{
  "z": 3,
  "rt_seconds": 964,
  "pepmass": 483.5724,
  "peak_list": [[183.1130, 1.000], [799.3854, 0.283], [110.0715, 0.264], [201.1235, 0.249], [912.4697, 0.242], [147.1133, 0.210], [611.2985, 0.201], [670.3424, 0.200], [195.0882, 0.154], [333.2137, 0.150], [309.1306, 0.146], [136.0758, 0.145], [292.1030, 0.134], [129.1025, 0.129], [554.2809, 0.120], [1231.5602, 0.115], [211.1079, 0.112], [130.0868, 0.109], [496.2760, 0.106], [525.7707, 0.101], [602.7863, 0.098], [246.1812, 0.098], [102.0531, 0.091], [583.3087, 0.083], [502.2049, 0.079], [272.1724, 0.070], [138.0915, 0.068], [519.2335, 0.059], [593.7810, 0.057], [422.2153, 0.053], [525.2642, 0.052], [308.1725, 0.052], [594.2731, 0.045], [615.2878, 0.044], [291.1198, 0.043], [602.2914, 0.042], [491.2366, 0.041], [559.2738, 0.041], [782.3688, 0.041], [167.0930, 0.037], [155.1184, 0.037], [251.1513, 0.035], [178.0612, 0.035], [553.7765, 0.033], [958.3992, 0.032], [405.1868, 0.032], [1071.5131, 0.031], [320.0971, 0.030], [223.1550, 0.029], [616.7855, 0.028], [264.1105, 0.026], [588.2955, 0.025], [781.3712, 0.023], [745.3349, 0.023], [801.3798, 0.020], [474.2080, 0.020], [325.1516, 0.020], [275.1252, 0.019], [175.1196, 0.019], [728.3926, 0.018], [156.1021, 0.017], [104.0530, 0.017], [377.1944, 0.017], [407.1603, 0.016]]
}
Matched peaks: {"147.1133": "y1", "246.1812": "y2", "333.2137": "y3", "496.2760": "y4", "583.3087": "y5", "670.3424": "y6", "799.3854": "y7", "912.4697": "y8", "525.2642": "y9++", "553.7765": "y10++", "129.1025": "y1-H2O", "130.0868": "y1-NH3", "781.3712": "y7-H2O", "602.2914": "y11-NH3++", "211.1079": "b2-H2O", "325.1516": "b3-H2O", "519.2335": "b5-H2O", "102.0531": "a1", "201.1235": "a2", "167.0930": "int GH-CO", "195.0882": "int GH", "223.1550": "int HI-CO", "251.1513": "int HI", "308.1725": "int GHI", "309.1306": "int NGH", "422.2153": "int NGHI", "110.0715": "Imm-H", "136.0758": "Imm-Y"}
Proposed sequence: EVNGHIESSYSVK
Reliability: 0.99
Could also be: -
PTMs: none | Mass error: +0.7 ppm | Share of listed intensity explained: 54% | Bond coverage: 10 of 12 | Species: Sordaria macrospora | Precursor neutral mass: 1447.695 Da | Order not shown by the fragments: E1-N3

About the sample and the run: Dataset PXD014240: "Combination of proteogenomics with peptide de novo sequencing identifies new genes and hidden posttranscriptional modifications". The sample is from Sordaria macrospora. Sample details: strain: R19027 (wild type); genotype: wild type; genome: PRJNA391581; material: mycelium; time: 7 days; medium: BMM liquid medium; method: trypsin digestion, pH 8. Proteolysis was carried out with trypsin.